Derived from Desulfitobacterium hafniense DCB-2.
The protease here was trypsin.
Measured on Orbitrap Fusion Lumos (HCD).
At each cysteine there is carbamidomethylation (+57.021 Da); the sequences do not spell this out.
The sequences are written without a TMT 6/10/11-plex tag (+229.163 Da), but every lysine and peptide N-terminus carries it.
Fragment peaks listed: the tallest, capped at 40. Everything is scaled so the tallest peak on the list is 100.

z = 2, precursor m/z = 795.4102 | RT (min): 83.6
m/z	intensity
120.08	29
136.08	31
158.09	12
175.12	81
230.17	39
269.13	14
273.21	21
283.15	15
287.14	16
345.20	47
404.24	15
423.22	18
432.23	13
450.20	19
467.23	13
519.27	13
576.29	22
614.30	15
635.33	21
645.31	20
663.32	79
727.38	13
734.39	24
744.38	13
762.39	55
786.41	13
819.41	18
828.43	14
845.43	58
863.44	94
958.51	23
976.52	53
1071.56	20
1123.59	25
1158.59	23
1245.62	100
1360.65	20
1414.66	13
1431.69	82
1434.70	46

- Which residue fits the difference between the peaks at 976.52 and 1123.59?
  A residue mass of 147.07, that of phenylalanine (F), matches the observed gap of 147.07.

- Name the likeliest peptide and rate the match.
  DSSGSVTLFYER
ID confidence: 0.99
Close rivals: nothing close

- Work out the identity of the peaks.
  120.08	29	Imm-F
136.08	31	Imm-Y
158.09	12	y1-NH3
175.12	81	y1
230.17	39	whole tag
269.13	14	n/a
273.21	21	n/a
283.15	15	n/a
287.14	16	y2-NH3
345.20	47	b1
404.24	15	a2
423.22	18	n/a
432.23	13	n/a
450.20	19	y3-NH3
467.23	13	y3
519.27	13	b3
576.29	22	b4
614.30	15	y4
635.33	21	a5
645.31	20	b5-H2O
663.32	79	b5
727.38	13	y5
734.39	24	a6
744.38	13	b6-H2O
762.39	55	b6
786.41	13	precursor-H2O²⁺
819.41	18	n/a
828.43	14	y6
845.43	58	b7-H2O
863.44	94	b7
958.51	23	b8-H2O
976.52	53	b8
1071.56	20	y9
1123.59	25	b9
1158.59	23	y10
1245.62	100	y11
1360.65	20	n/a
1414.66	13	n/a
1431.69	82	n/a
1434.70	46	n/a

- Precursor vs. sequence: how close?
  Taking 795.4041 as the calculated m/z, the error equals +7.7 ppm.

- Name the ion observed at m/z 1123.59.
  What appears at m/z 1123.59 is b9, namely the first 9 residues (DSSGSVTLF), charge 1+.

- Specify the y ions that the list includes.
  y1, y3, y4, y5, y6, y9, y10 and y11.

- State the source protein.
  Abortive phage infection protein C-terminal domain-containing protein (Dhaf_2826, B8FXD1), residues 396 to 407.